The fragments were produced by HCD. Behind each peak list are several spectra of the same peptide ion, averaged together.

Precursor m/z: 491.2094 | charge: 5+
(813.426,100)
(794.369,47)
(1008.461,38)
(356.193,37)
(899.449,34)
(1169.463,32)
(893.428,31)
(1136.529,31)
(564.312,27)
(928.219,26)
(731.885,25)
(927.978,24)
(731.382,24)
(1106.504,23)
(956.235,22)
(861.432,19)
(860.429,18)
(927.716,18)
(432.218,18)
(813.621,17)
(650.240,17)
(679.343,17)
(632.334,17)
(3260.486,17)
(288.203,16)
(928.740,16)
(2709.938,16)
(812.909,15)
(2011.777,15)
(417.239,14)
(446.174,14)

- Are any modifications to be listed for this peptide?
  Yes. Modification(s): carbamidomethylation on C3 and oxidation on M10.

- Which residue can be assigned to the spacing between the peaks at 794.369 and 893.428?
  The step is 99.059; valine (V) has residue mass 99.068 and matches it.

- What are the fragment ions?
  288.203: y2; 417.239: y3; 564.312: y4; 650.240: b10-NH3++; 679.343: y5; 794.369: y6; 893.428: y7; 1008.461: y8; 1136.529: y9; 1169.463: b9

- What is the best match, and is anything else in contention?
  WHC[Carbamidomethyl]LEENEAM[Oxidation]QDVDDFELR
Confidence: 0.90
Not ruled out: W[Oxidation]HC[Carbamidomethyl]LEENEAMQDVDDFELR - 0.05
Positional isomers that this scan does not fully resolve.

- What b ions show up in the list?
  b9.

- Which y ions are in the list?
  y2, y3, y4, y5, y6, y7, y8 and y9.